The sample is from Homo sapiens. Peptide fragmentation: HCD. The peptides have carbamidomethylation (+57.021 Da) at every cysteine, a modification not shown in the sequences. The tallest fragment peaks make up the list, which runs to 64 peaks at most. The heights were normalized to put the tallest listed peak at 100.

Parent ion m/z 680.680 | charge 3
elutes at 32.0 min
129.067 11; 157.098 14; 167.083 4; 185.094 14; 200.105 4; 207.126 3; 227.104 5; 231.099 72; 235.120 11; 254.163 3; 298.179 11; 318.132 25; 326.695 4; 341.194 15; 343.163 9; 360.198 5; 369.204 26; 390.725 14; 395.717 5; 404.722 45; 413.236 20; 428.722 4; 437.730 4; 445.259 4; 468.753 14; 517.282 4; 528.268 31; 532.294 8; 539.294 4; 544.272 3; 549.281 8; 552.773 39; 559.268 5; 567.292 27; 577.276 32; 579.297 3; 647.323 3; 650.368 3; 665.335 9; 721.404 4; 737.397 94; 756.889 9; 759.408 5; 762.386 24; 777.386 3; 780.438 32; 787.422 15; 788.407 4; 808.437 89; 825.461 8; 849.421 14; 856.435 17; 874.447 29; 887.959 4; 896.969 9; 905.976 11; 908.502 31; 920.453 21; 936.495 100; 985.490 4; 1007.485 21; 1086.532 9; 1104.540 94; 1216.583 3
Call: SPRPELGAQPSASPHPLSPD, probability 99%
Calculated mass: 2039.0072 Da
From protein: C-type lectin domain family 11 member A (CLEC11A, Q9Y240)
Protein positions: 267-286
Organism: Homo sapiens
Residues whose order the peaks leave open: S1-P2, P4-E5, L6-G7, P16-L17, P19-D20
Peak labels: 231.10 y(2), 318.13 y(3), 528.27 y(5), 665.34 y(6), 762.39 y(7), 849.42 y(8), 920.45 y(9), 1007.49 y(10), 1104.54 y(11), 552.77 y(11)(2+), 185.09 b(2), 341.19 b(3), 567.29 b(5), 737.40 b(7), 369.20 b(7)(2+), 808.44 b(8), 404.72 b(8)(2+), 936.50 b(9), 468.75 b(9)(2+), 517.28 b(10)(2+), 756.89 b(15)(2+), 647.32 y(6)-H2O, 1086.53 y(11)-H2O, 167.08 b(2)-H2O, 549.28 b(5)-H2O, 360.20 b(7)-H2O(2+), 395.72 b(8)-H2O(2+), 896.97 b(18)-NH3(2+), 157.10 a(2), 539.29 a(5), 780.44 a(8), 908.50 a(9), 129.07 internal GA, 200.11 internal AQ, 207.13 internal PH-CO, 227.10 internal PE, 235.12 internal PH, 254.16 internal PR, 298.18 internal PLS, 343.16 internal PSAS, 445.26 internal PHPL, 532.29 internal PHPLS, 577.28 internal PSASPH, 650.37 internal PRPELG